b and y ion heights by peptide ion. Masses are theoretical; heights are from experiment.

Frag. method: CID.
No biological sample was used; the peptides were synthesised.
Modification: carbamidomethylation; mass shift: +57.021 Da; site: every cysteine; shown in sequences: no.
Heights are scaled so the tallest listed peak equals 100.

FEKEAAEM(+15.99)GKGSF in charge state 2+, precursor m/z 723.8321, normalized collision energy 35
277.118   7 [b2]
405.213   7 [b3]
438.235   7 [y4]
476.708   7 [b8 2+]
495.256   14 [y5]
534.256   11 [b4]
569.266   11 [b10 2+]
585.777   32 [y11 2+]
597.777   32 [b11 2+]
605.293   21 [b5]
641.293   100 [b12 2+]
642.292   50 [y6]
650.298   46 [y12 2+]
676.330   29 [b6]
771.334   21 [y7]
805.373   25 [b7]
842.371   25 [y8]
913.408   57 [y9]
952.408   11 [b8]
1009.430   7 [b9]
1042.451   29 [y10]
1137.525   14 [b10]

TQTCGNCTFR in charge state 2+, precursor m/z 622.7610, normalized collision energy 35
230.114   20 [b2]
322.187   5 [y2]
331.161   6 [b3]
423.235   8 [y3]
457.684   2 [y7 2+]
491.192   5 [b4]
508.208   18 [y8 2+]
572.237   4 [y9 2+]
583.266   17 [y4]
662.256   2 [b6]
697.309   6 [y5]
754.330   28 [y6]
822.287   2 [b7]
914.361   41 [y7]
923.335   1 [b8]
1015.408   100 [y8]
1070.403   2 [b9]

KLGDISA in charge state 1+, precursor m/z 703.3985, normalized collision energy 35
242.186   3 [b2]
290.171   2 [y3]
299.208   8 [b3]
405.198   1 [y4]
414.235   59 [b4]
462.219   3 [y5]
527.319   100 [b5]
575.304   17 [y6]
614.351   40 [b6]

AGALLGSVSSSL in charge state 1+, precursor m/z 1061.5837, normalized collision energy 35
426.271   14 [b5]
483.293   7 [b6]
492.266   4 [y5]
570.325   32 [b7]
579.298   11 [y6]
636.320   57 [y7]
669.393   100 [b8]
749.404   62 [y8]
756.425   48 [b9]
843.457   52 [b10]
862.488   34 [y9]
930.489   70 [b11]
933.525   20 [y10]
990.547   11 [y11]

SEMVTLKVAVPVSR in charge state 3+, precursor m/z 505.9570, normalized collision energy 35
217.082   10 [b2]
229.640   37 [y4 2+]
262.151   4 [y2]
279.174   5 [y5 2+]
314.692   2 [y6 2+]
348.122   3 [b3]
361.219   7 [y3]
364.227   2 [y7 2+]
395.212   4 [b7 2+]
428.274   3 [y8 2+]
444.747   6 [b8 2+]
447.191   5 [b4]
458.272   100 [y4]
480.265   20 [b9 2+]
484.816   5 [y9 2+]
529.799   45 [b10 2+]
535.340   15 [y10 2+]
548.238   2 [b5]
557.341   13 [y5]
584.874   19 [y11 2+]
627.860   2 [b12 2+]
628.378   9 [y6]
650.394   73 [y12 2+]
661.323   7 [b6]
714.916   1 [y13 2+]
727.446   5 [y7]
789.417   3 [b7]
888.486   4 [b8]
959.523   9 [b9]
1058.591   11 [b10]

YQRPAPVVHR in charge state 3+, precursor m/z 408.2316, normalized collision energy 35
156.593   5 [y2 2+]
175.119   24 [y1]
206.127   14 [y3 2+]
224.619   2 [b3 2+]
273.145   3 [b4 2+]
292.129   12 [b2]
304.187   100 [y5 2+]
308.664   45 [b5 2+]
312.178   61 [y2]
357.190   69 [b6 2+]
388.232   9 [y7 2+]
411.246   5 [y3]
448.230   9 [b3]
456.259   26 [b8 2+]
466.283   67 [y8 2+]
510.315   66 [y4]
524.788   12 [b9 2+]
530.312   47 [y9 2+]
545.283   7 [b4]
607.367   35 [y5]
616.320   75 [b5]
812.441   19 [b7]
911.510   3 [b8]

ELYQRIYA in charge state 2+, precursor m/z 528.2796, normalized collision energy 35
243.134   10 [b2]
253.118   86 [y2]
366.202   7 [y3]
402.224   10 [b6 2+]
406.197   3 [b3]
407.216   28 [y6 2+]
463.758   2 [y7 2+]
483.756   100 [b7 2+]
522.303   33 [y4]
650.362   22 [y5]
690.357   7 [b5]
803.441   60 [b6]
813.425   33 [y6]

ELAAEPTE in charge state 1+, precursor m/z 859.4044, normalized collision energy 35
249.108   4 [y2]
314.171   3 [b3]
346.161   96 [y3]
385.208   5 [b4]
475.203   15 [y4]
514.251   100 [b5]
546.241   8 [y5]
611.304   4 [b6]
617.278   14 [y6]
712.351   18 [b7]

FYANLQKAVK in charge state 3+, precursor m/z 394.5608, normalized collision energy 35
147.113   1 [y1]
311.139   8 [b2]
400.753   1 [y7 2+]
436.272   100 [y8 2+]
517.803   27 [y9 2+]
518.285   17 [b9 2+]